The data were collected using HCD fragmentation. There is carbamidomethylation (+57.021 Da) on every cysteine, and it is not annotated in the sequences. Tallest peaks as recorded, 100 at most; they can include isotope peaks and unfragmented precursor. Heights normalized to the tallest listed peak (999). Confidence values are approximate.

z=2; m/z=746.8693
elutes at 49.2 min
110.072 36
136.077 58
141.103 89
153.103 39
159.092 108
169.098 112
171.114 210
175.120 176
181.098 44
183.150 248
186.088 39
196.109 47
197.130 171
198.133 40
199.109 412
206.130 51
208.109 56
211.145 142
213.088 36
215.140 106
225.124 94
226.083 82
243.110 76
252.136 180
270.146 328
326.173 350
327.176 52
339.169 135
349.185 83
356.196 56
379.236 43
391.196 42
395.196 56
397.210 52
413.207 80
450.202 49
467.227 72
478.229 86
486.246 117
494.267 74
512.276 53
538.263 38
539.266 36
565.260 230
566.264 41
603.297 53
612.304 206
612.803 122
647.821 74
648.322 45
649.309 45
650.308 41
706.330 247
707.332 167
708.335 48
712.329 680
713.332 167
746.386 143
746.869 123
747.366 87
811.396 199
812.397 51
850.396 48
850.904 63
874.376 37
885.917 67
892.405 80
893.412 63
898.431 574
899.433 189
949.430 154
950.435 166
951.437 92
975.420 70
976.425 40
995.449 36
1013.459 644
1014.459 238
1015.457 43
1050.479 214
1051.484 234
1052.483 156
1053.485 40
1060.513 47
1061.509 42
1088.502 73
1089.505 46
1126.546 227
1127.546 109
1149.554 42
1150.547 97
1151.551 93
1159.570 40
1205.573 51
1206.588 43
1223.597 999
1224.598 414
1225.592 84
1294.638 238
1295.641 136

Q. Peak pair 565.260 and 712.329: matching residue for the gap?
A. The gap is 147.069, which matches phenylalanine (F), residue mass 147.068.

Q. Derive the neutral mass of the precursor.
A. Result 1491.724 Da; calc: (m/z − 1.00728) × 2.

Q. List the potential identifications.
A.
1. TPAPLDSVFSSSER, almost certain, 99%

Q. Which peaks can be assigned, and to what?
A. [(141.103, "int PA-CO"), (169.098, "int PA"), (171.114, "a2"), (175.120, "y1"), (181.098, "b2-H2O"), (183.150, "int PL-CO"), (199.109, "b2"), (211.145, "int PL"), (252.136, "b3-H2O"), (270.146, "b3"), (326.173, "int PLD"), (327.176, "int PLD M+1"), (349.185, "b4-H2O"), (379.236, "int PAPL"), (391.196, "y3"), (397.210, "int APLD"), (413.207, "int PLDS"), (478.229, "y4"), (494.267, "int PAPLD"), (512.276, "int PLDSV"), (565.260, "y5"), (566.264, "y5 M+1"), (603.297, "y11-H2O++"), (612.304, "y11++"), (612.803, "y11++ M+1"), (647.821, "y12++"), (648.322, "y12++ M+1"), (712.329, "y6"), (713.332, "y6 M+1"), (746.869, "parent++"), (747.366, "parent++ M+1"), (811.396, "y7"), (812.397, "y7 M+1"), (898.431, "y8"), (899.433, "y8 M+1"), (995.449, "y9-H2O"), (1013.459, "y9"), (1014.459, "y9 M+1"), (1015.457, "y9 M+2"), (1126.546, "y10"), (1127.546, "y10 M+1"), (1223.597, "y11"), (1224.598, "y11 M+1"), (1225.592, "y11 M+2"), (1294.638, "y12"), (1295.641, "y12 M+1")]

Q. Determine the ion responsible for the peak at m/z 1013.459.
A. Peak m/z 1013.459 -> y9: the last 9 residues (DSVFSSSER), charge 1+.

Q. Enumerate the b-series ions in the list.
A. b2 and b3.

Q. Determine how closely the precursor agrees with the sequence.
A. theoretical_mz=746.8675; error=+2.3 ppm.